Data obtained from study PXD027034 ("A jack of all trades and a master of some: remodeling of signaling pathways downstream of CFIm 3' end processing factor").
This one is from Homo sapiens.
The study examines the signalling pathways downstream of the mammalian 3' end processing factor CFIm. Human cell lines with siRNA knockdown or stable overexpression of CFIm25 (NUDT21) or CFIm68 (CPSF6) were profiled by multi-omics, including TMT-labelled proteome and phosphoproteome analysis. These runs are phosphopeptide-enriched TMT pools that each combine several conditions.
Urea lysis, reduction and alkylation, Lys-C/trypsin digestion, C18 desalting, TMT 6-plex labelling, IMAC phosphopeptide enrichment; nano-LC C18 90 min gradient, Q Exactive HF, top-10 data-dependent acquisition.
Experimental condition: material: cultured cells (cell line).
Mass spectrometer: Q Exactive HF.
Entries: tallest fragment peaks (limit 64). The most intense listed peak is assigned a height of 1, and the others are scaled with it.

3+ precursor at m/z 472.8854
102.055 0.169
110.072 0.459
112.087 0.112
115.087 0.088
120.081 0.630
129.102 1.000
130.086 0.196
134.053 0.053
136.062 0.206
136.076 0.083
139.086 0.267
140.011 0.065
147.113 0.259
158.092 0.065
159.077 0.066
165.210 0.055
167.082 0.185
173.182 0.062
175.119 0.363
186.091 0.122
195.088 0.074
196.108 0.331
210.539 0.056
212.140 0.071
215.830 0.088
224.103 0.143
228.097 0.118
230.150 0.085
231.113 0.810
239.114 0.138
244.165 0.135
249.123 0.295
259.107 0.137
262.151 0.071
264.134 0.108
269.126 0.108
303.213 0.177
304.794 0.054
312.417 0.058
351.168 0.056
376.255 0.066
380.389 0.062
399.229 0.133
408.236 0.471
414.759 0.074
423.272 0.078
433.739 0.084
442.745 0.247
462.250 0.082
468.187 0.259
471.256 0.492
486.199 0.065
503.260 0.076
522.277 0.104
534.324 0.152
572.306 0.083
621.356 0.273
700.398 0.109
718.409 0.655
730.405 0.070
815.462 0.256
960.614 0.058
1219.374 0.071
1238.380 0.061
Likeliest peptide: EFTGS[+79.9663]PPSSATKK, probability 99%
PTMs: phosphorylation on S5
Chemical formula: C58H94N15O24P
Theoretical neutral mass: 1415.6334 Da
Precursor error: +0.7 ppm
Explained intensity: 48%
Bonds covered: 6 of 12
Organism: Homo sapiens
Peak identities: 129.10 (y1-H2O) | 718.41 (y7) | 120.08 (F immonium) | 471.26 (y10-H3PO4++) | 408.24 (y8++) | 249.12 (a2) | 621.36 (y6) | 147.11 (y1) | 815.46 (y8) | 442.75 (y9-H3PO4++) | 130.09 (y1-NH3) | 102.06 (a1) | 534.32 (y5) | 259.11 (b2-H2O) | 399.23 (y8-H2O++) | 700.40 (y7-H2O) | 572.31 (internal PSSATK) | 376.26 (y3)